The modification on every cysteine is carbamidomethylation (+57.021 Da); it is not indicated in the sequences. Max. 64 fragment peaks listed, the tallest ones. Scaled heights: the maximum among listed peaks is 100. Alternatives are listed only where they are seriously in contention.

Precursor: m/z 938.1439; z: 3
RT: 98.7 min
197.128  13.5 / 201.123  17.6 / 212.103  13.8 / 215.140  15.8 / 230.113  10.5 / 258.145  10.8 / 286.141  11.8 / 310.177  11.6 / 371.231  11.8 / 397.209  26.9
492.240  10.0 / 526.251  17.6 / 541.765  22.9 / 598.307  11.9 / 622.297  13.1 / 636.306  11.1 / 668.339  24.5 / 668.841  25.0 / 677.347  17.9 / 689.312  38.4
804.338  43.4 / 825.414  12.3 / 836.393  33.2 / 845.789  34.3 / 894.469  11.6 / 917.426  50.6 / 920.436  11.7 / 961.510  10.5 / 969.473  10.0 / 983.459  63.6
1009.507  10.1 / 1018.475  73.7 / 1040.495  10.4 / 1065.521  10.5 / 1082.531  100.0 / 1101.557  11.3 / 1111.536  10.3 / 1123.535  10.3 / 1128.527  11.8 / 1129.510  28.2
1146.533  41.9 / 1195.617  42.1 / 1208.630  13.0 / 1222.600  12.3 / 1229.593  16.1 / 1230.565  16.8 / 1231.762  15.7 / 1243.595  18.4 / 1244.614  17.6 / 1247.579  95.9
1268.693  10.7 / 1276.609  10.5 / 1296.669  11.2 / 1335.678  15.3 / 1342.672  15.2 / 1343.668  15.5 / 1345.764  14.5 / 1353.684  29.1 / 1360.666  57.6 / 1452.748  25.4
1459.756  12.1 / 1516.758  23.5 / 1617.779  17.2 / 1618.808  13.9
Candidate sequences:
1. GIDVHNAEFVLTGVLTQTLDYESYK [0.99]
Modified residues: none; Chemical formula: C127H194N30O42; Monoisotopic mass: 2811.3967 Da; Mass error: +4.7 ppm; Share of listed intensity explained: 79%; From protein: PAX-interacting protein 1 (PAXIP1, Q6ZW49); Protein's organism: Homo sapiens; Precursor neutral mass: 2811.410 Da; Residues the ladder does not order: G1-D3, V4-N6, A7-E8, Y24-K25
Ions assigned:
* 1082.531 = b10
* 1247.579 = y10
* 1018.475 = y8
* 983.459 = b9
* 1360.666 = y11
* 917.426 = y7
* 804.338 = y6
* 1195.617 = b11
* 1146.533 = y9
* 689.312 = y5
* 836.393 = b8
* 1353.684 = b13
* 1129.510 = y9-NH3
* 397.209 = y3
* 1452.748 = b14
* 668.841 = b13-NH3++
* 668.339 = b13-H2O++
* 1516.758 = y13
* 541.765 = b10++
* 1243.595 = b23-NH3++
* 677.347 = b13++
* 526.251 = y4
* 1617.779 = y14
* 1230.565 = y10-NH3
* 215.140 = internal-LT
* 1343.668 = y11-H2O 13C
* 1335.678 = b13-H2O
* 1342.672 = y11-H2O
* 212.103 = internal-TQ-H2O
* 197.128 = internal-LT-H2O
* 1459.756 = y12
* 598.307 = b11++
* 286.141 = b3
* 371.231 = internal-VLTG
* 1128.527 = y9-H2O
* 310.177 = y2
* 1296.669 = b12
* 636.306 = b6
* 258.145 = a3
* 230.113 = internal-TQ
* 492.240 = b9++

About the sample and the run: Sample from Homo sapiens. Sample conditions: material: cells; extract: anti-Flag immunoprecipitation. The digest was prepared with trypsin. Acquisition: HCD on Q Exactive HF.